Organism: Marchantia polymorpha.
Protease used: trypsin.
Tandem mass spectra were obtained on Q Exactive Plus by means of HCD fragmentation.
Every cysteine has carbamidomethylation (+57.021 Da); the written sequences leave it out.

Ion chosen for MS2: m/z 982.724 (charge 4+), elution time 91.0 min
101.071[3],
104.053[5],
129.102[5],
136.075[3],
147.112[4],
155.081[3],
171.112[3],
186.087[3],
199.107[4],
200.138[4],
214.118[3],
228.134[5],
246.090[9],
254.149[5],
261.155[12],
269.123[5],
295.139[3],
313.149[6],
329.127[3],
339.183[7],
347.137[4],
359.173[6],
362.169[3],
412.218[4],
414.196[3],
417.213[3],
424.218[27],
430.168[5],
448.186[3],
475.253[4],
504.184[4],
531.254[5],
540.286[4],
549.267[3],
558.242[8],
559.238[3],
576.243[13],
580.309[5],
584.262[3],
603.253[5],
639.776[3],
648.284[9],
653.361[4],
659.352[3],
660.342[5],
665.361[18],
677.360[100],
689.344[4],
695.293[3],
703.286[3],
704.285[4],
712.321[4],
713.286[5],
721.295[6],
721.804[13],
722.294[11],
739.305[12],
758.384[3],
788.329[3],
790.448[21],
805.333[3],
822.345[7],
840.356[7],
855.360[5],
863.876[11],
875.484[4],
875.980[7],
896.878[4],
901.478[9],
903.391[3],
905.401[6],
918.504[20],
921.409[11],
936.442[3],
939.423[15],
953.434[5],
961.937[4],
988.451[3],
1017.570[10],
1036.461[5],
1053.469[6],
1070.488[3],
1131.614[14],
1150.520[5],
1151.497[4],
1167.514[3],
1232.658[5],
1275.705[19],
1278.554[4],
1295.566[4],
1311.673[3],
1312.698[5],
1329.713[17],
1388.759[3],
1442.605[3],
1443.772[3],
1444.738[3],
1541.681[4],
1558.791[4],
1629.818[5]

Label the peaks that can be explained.
y1 147.112; y2 261.155; y3 424.218; y5 580.309; y6 677.360; y6++ 339.183; y7 790.448; y8 918.504; y9 1017.570; y10 1131.614; y11 1232.658; y12 1329.713; y12++ 665.361; y13 1443.772; y14 1558.791; y15 1629.818; b3 246.090; b4 347.137; b5 448.186; b6 576.243; b7 739.305; b8 840.356; b9 939.423; b10 1053.469; b11 1167.514; b12 1295.566; b13 1442.605; b14 1541.681; y1-H2O 129.102; y6-NH3 660.342; y8-NH3 901.478; y12-NH3 1312.698; b4-H2O 329.127; b7-H2O 721.295; b8-H2O 822.345; b9-H2O 921.409; b12-NH3 1278.554; int PG 155.081; int PT-CO 171.112; int NA 186.087; int PT 199.107; int NI-CO 200.138; int VN 214.118; int NI 228.134; int PGV 254.149; int NPT-H2O 295.139; int NPT 313.149; int LMN 359.173; int PTNV 412.218; int NIAD 414.196; int ATLM 417.213; int NNQM(ox) 504.184; int PGVYN 531.254; int PTNVQL 653.361; imm. Q 101.071; imm. M 104.053; imm. Y 136.075

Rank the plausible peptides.
MGGTTQYTVNNQM(ox)VNATLMNIADNPTNVQLPGVYNK
Confidence: 0.98

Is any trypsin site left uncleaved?
It has none.

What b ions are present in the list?
b3, b4, b5, b6, b7, b8, b9, b10, b11, b12, b13 and b14.